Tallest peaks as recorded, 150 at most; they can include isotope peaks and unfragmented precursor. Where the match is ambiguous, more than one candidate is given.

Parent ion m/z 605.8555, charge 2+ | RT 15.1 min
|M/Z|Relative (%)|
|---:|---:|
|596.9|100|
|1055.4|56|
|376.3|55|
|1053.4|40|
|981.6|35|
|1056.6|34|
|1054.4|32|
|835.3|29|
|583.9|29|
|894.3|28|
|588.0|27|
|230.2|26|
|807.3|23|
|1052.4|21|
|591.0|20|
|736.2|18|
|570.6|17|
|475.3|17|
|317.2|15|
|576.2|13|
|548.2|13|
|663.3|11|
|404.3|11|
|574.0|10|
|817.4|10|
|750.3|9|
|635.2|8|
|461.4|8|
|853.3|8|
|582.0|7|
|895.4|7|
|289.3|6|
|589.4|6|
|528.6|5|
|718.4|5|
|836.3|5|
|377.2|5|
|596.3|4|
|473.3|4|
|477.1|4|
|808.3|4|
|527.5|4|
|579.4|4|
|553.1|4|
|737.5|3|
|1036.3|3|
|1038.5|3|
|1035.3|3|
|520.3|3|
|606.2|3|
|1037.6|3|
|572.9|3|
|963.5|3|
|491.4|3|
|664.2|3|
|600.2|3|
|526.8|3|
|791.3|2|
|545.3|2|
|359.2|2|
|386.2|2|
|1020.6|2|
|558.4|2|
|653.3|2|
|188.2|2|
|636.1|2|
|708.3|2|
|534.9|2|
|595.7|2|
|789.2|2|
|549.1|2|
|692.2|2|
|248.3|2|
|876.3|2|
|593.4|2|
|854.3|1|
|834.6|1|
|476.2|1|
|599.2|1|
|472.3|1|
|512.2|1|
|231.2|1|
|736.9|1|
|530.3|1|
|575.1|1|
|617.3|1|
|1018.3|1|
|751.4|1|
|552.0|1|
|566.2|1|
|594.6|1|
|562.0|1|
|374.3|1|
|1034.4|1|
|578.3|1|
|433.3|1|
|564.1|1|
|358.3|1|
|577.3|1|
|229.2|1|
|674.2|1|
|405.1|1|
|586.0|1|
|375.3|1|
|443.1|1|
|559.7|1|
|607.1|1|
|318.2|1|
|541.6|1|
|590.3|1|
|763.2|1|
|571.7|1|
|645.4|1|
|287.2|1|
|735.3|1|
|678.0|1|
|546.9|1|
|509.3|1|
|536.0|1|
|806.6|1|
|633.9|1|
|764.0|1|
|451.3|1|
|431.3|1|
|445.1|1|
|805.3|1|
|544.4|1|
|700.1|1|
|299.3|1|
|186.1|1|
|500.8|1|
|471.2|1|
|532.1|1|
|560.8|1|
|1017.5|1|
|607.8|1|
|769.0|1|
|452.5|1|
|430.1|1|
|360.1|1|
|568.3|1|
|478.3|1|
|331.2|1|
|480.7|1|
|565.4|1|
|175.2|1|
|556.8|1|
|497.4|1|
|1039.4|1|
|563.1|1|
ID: [+229.1629]-SSGSSTVK[+229.1629]
How sure: 0.99
PTMs: a TMT 6/10/11-plex tag on the N-terminus and a TMT 6/10/11-plex tag on K8
Elemental formula: C45[13C]8H93N11[15N]2O18
Calculated mass: 1209.6971 Da
Mass error: -0.5 ppm
Share of listed intensity explained: 41%
Bond coverage: 7 of 7
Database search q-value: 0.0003
Protein: Keratin, type II cytoskeletal 1 (Krt1, P04104)
Order taken from the database: none
Assigned peaks: {"475.3": "y2", "576.2": "y3", "663.3": "y4", "750.3": "y5", "807.3": "y6", "894.3": "y7", "317.2": "b1", "548.2": "b4", "635.2": "b5", "736.2": "b6", "835.3": "b7", "359.2": "y1-NH3", "386.2": "b2-H2O", "817.4": "b7-H2O", "376.3": "y1 or a2", "404.3": "b2 or y6^2+", "596.9": "precursor-H2O^2+", "360.1": "y1-NH3 M+1", "476.2": "y2 M+1", "549.1": "b4 M+1", "577.3": "y3 M+1", "636.1": "b5 M+1", "664.2": "y4 M+1", "751.4": "y5 M+1", "808.3": "y6 M+1", "836.3": "b7 M+1", "895.4": "y7 M+1"}

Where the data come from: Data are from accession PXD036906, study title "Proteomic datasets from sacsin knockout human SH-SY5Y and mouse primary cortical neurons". The biological material was derived from Mus musculus. enzyme=trypsin. Frag. method: CID. Fragment tolerance: 0.5 m/z.